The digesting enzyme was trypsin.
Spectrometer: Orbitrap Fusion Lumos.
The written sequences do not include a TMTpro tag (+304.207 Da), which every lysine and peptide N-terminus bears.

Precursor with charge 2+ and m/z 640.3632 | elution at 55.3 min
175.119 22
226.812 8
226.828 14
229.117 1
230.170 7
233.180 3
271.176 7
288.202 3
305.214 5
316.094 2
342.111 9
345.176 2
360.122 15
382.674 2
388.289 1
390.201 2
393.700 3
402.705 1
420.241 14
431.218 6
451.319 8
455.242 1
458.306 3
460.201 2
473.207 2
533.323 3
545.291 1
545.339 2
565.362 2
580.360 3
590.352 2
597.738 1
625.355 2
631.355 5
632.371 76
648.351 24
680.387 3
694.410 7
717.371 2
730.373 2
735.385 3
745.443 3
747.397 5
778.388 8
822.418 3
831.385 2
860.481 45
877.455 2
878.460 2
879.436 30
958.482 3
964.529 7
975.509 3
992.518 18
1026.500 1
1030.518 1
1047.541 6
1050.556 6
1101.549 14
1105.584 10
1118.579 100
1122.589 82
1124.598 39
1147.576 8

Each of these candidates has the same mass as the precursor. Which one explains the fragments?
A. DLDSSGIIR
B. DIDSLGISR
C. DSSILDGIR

Answer A: DLDSSGIIR. Matches (b and y ions) = 14 for A, 9 for B and 5 for C.

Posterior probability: 0.99
Fragment annotation:
m/z 175.119: y1
m/z 271.176: y2-NH3
m/z 288.202: y2
m/z 305.214: cleaved tag
m/z 345.176: SSGI internal
m/z 420.241: b1
m/z 458.306: y4
m/z 533.323: b2
m/z 545.339: y5
m/z 631.355: p-H2O 2+
m/z 632.371: y6
m/z 648.351: b3
m/z 717.371: b4-H2O
m/z 730.373: y7-NH3
m/z 735.385: b4
m/z 747.397: y7
m/z 822.418: b5
m/z 860.481: y8
m/z 879.436: b6
m/z 964.529: a7
m/z 992.518: b7